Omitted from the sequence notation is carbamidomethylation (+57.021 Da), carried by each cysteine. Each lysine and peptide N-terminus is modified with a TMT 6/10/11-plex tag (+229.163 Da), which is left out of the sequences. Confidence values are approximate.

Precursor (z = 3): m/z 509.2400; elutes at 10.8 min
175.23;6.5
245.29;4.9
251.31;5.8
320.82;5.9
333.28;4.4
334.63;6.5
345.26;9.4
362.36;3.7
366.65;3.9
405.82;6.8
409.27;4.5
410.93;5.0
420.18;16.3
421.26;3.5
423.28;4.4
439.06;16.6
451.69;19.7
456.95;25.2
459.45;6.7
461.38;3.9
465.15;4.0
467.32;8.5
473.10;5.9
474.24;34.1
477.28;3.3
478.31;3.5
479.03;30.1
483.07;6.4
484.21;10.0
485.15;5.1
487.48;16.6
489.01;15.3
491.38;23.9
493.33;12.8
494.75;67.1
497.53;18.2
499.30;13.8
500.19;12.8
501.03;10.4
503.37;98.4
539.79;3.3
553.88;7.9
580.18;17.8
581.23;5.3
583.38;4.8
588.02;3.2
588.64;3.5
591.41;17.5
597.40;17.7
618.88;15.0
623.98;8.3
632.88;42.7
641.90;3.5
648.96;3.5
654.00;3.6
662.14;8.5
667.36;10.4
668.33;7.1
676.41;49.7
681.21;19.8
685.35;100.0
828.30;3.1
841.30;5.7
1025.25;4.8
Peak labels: 333.28 -> y_3 +ASR; 420.18 -> y_4 +S; 580.18 -> y_5 +C; 681.21 -> y_6 +T; 841.30 -> y_7 +C; 591.41 -> y_10++ +RPS; 345.26 -> b_1 +D; 685.35 -> b_4 +RPS; 423.28 -> b_5++ +C; 553.88 -> b_7++ +TC; 597.40 -> b_8++ +S; 632.88 -> b_9++ +A; 676.41 -> b_10++ +S; 484.21 -> b_2-NH3; 828.30 -> b_5-NH3; 667.36 -> b_4-H2O or b_10-H2O++; 503.37 -> p-H2O+++
Interpretation: DRPSCTCSASR, 99%
Mass error: +0.4 ppm
Matched intensity: 47%
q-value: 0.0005
Precursor neutral mass: 1524.698 Da
Residues the ladder does not order: R2-S4

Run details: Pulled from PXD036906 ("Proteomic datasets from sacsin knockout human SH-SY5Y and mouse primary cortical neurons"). The sample originates from Mus musculus. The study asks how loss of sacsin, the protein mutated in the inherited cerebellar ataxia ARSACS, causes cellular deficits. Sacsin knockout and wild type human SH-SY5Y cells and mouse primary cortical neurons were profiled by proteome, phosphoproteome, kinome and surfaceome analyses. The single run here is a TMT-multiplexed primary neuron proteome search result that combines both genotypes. Protease: trypsin. The method of fragmentation was CID. Fragment m/z values are accurate only to about 0.5.